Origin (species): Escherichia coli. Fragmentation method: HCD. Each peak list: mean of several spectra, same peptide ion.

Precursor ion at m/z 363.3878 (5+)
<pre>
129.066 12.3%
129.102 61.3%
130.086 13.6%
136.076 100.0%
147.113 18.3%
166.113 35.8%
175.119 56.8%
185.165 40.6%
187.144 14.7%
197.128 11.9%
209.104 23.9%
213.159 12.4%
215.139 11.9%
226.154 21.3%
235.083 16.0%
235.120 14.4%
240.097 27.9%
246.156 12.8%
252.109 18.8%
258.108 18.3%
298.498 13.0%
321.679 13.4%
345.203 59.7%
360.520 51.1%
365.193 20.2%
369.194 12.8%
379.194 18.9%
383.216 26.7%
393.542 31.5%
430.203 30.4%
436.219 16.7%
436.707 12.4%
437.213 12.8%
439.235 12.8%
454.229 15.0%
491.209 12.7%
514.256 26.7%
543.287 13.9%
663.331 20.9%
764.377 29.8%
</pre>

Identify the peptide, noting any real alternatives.
EQITYVADRPGHDRR
Estimated confidence: near certain, 99%
Runners-up: none close

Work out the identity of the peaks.
136.076 Y immonium, 166.113 y2(2+), 175.119 y1, 240.097 b2-H2O, 258.108 b2, 298.498 y7(3+), 360.520 y9(3+), 369.194 y6(2+), 393.542 y10(3+), 454.229 b4-H2O